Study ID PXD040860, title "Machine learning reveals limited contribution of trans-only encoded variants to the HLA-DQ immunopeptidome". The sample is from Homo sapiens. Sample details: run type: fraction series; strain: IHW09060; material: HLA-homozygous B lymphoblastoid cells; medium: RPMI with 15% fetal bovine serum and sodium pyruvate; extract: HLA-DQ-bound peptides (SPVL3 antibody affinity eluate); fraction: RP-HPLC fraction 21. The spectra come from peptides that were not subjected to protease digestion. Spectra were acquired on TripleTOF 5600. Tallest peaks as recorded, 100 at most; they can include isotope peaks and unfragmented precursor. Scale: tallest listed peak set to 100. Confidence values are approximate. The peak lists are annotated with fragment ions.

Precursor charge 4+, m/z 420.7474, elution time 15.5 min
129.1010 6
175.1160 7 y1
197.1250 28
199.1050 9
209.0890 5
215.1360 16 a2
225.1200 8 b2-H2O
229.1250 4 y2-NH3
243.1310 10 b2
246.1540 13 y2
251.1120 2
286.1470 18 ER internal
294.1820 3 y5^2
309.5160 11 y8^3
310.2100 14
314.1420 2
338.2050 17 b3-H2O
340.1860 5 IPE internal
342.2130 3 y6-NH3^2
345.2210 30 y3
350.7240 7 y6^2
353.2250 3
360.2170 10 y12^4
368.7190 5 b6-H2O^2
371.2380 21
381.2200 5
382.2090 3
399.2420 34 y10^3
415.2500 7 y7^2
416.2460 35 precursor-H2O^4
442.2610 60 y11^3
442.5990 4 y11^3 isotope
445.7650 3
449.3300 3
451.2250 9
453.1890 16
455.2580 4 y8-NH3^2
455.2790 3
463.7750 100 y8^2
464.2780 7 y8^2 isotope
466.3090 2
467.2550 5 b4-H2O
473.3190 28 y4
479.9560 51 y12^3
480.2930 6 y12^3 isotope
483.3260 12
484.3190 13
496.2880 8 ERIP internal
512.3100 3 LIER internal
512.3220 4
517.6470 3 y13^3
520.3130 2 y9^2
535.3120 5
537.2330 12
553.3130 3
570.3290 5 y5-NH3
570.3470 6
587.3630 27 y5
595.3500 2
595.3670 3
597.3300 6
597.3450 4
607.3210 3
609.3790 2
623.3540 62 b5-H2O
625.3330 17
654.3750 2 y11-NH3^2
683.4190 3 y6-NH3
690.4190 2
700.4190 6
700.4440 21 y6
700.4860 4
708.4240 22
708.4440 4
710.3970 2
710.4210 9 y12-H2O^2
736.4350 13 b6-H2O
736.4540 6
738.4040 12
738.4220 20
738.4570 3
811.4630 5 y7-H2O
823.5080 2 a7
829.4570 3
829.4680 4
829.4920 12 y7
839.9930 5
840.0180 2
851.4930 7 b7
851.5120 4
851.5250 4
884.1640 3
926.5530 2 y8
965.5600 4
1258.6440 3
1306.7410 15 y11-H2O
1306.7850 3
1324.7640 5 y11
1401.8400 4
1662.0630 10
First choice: ELIERIPELNKVAR - near certain, 99%
PTMs: none
Monoisotopic mass: 1678.9730 Da
Error: -7.4 ppm
Explained intensity: 67%
Bond coverage: 13 of 13
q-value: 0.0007
Source protein: Transferrin receptor protein 1 (TFRC, P02786)
Neutral mass: 1678.960 Da